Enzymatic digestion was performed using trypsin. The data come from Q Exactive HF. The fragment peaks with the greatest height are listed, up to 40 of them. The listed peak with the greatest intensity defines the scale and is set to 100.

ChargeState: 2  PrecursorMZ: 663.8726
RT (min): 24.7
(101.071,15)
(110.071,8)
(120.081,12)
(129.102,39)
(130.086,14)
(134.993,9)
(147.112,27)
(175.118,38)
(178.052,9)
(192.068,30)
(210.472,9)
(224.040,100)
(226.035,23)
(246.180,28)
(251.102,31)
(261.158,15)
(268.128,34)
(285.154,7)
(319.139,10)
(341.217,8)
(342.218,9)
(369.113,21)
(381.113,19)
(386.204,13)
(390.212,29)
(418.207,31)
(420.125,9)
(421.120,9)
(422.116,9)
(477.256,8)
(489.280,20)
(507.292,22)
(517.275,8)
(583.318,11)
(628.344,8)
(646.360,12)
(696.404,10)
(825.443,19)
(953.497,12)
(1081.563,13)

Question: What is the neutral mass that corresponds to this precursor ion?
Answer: It comes to 1325.731 Da, via (m/z − 1.00728) × 2.

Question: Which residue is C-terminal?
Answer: K = lysine.

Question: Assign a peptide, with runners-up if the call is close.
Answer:
  TRVPELEQQVK [99%]

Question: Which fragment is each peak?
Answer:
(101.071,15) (immonium Q)
(110.071,8) (none)
(120.081,12) (none)
(129.102,39) (y1-H2O)
(130.086,14) (y1-NH3)
(134.993,9) (none)
(147.112,27) (y1)
(175.118,38) (none)
(178.052,9) (none)
(192.068,30) (none)
(210.472,9) (none)
(224.040,100) (none)
(226.035,23) (none)
(246.180,28) (y2)
(251.102,31) (none)
(261.158,15) (none)
(268.128,34) (none)
(285.154,7) (none)
(319.139,10) (none)
(341.217,8) (none)
(342.218,9) (none)
(369.113,21) (none)
(381.113,19) (none)
(386.204,13) (none)
(390.212,29) (none)
(418.207,31) (none)
(420.125,9) (none)
(421.120,9) (none)
(422.116,9) (none)
(477.256,8) (b8(2+))
(489.280,20) (none)
(507.292,22) (none)
(517.275,8) (none)
(583.318,11) (b5)
(628.344,8) (none)
(646.360,12) (none)
(696.404,10) (b6)
(825.443,19) (b7)
(953.497,12) (b8)
(1081.563,13) (b9)

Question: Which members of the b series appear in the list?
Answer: b5, b6, b7, b8 and b9.

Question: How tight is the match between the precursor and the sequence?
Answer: Referenced to the computed m/z of 663.8724, the error is +0.3 ppm.

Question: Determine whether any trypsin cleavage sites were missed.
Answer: missed=1; after R2.